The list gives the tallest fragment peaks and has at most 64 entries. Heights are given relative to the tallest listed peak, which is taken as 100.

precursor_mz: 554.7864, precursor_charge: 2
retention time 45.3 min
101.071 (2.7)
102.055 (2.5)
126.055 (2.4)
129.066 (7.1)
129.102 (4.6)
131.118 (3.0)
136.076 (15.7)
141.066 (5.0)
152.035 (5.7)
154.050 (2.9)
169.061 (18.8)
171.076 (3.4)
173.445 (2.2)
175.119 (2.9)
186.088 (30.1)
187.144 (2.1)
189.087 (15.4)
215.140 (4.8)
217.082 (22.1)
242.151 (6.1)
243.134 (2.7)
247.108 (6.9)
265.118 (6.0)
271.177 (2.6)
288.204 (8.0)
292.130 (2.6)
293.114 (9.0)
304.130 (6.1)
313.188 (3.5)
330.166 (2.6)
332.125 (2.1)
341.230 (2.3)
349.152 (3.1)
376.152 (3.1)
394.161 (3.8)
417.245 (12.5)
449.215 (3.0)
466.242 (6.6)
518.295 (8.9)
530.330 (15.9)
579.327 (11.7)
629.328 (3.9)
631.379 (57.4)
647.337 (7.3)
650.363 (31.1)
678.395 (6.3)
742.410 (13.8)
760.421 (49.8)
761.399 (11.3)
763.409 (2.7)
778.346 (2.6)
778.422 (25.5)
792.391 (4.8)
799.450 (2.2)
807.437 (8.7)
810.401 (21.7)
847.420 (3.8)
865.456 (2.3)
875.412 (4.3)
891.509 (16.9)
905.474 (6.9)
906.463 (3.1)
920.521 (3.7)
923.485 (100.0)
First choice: GQYETIERL - almost certain, 99%
Modifications: none
Formula: C48H77N13O17
Monoisotopic mass: 1107.5560 Da
Bonds covered: 6 of 8
Protein: TBC1 domain family member 10A (TBC1D10A, Q9BXI6)
Measured neutral mass: 1107.558 Da
What each peak is: 101.071: Imm-Q, 102.055: Imm-E, 136.076: Imm-Y, 169.061: b2-NH3, 186.088: b2, 187.144: internal TI-CO, 215.140: internal TI, 243.134: internal IE, 265.118: internal YE-CO, 271.177: y2-NH3, 288.204: y2, 292.130: internal QY, 293.114: internal YE, 332.125: b3-NH3, 349.152: b3, 376.152: internal YET-H2O, 394.161: internal YET, 417.245: y3, 530.330: y4, 631.379: y5, 742.410: y6-H2O, 760.421: y6, 905.474: y7-H2O, 906.463: y7-NH3, 923.485: y7
Likely co-fragmented peptide: SELQALRQY, 2+, precursor 554.30. Ions: 217.082: b2, 330.166: b3, 466.242: y3, 579.327: y4, 650.363: y5, 778.422: y6, 891.509: y7

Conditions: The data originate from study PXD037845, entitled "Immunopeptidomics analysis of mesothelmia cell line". The sample derives from Homo sapiens. Which protease was used? None; the peptides were measured undigested. Acquisition instrument: Orbitrap Fusion.